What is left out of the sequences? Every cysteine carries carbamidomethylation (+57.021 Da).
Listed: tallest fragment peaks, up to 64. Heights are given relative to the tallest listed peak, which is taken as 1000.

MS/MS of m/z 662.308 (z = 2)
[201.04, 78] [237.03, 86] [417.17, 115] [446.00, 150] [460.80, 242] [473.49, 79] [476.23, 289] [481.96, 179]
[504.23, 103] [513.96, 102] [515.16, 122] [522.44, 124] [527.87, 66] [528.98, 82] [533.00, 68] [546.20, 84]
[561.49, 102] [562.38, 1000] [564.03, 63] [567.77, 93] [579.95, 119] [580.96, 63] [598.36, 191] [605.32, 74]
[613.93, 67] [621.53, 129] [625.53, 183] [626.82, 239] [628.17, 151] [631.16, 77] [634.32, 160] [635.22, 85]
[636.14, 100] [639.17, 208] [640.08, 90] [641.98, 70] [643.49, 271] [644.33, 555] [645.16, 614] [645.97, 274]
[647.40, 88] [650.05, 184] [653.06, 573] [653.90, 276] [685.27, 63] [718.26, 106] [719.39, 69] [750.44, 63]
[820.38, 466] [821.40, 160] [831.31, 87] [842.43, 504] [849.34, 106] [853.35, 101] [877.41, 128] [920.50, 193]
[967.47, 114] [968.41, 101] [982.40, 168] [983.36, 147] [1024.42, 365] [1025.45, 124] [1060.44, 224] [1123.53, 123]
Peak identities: y6 634.32 | y8 820.38 | y9 967.47 | y10 1024.42 | y11 1123.53 | y11++ 562.38 | y12++ 626.82 | b5 504.23 | y5-H2O 515.16 | a5 476.23 | p-H2O++ 653.06 | y6 isotope 635.22 | y8 isotope 821.40 | y10 isotope 1025.45
Sequences that fit:
- AEVGFGETDEAAK | 0.99
Mods: none
Elemental formula: C56H86N14O23
Calculated monoisotopic mass: 1322.5990 Da
Matched intensity: 34%
Cleavages seen: 6 of 12
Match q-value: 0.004
Observed mass: 1322.601 Da
Order not fixed by the main ion series: G6-E7, T8-K13

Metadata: enzyme=trypsin. Frag. method: CID. The fragment scans are low resolution (about ±0.5 m/z).